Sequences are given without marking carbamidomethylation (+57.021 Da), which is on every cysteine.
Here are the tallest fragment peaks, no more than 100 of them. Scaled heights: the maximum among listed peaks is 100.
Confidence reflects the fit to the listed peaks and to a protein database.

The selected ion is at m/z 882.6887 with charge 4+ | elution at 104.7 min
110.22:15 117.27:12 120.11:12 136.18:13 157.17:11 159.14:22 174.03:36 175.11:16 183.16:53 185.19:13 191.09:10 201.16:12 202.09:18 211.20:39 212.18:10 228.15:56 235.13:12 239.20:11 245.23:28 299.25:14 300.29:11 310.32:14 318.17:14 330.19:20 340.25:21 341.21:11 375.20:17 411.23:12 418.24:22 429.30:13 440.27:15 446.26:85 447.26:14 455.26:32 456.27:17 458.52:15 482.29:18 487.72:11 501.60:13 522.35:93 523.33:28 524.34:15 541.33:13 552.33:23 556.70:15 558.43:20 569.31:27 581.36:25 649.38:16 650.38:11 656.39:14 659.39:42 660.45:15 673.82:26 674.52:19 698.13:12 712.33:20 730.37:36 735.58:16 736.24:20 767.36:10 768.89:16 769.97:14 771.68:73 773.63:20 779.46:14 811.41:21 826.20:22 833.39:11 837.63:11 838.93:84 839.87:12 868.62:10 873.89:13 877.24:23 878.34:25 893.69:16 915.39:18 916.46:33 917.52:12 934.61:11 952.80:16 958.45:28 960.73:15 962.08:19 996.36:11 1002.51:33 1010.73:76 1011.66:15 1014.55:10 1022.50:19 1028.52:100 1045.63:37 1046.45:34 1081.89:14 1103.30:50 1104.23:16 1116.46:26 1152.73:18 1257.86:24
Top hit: AGVW[+31.9898]PLEDNPLVNAPHIQSELVAEWAHPYSR, probability 90%
Mass error: -0.4 ppm
Cleavages seen: 16 of 30
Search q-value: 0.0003
Neutral mass: 3526.726 Da
What each peak is: 110.22 immonium H, 136.18 immonium Y, 157.17 y1-H2O, 159.14 immonium W, 175.11 y1, 228.15 b3, 418.24 a4, 446.26 b4, 447.26 b4 M+1, 522.35 y4, 523.33 y4 M+1, 656.39 b6, 659.39 y5, 660.45 y5 M+1, 712.33 y6-H2O, 730.37 y6, 767.36 b7-H2O, 838.93 y22³⁺, 878.34 parent-H2O⁴⁺, 893.69 y15²⁺, 916.46 y7, 917.52 y7 M+1, 962.08 y16²⁺, 1010.73 y17²⁺, 1014.55 b9, 1028.52 y27³⁺ or y8-NH3, 1045.63 y8, 1103.30 y19²⁺, 1116.46 y9, 1152.73 y20²⁺, 1257.86 y22²⁺

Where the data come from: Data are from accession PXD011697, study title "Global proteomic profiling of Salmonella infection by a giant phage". Conditions of this sample: organism: Salmonella enterica serovar Typhimurium; material: cells; medium: M9CA medium with glucose. Protein digestion was performed with trypsin. Acquired on Orbitrap Fusion Lumos. Fragments were measured at unit resolution, so match them within 0.5 m/z.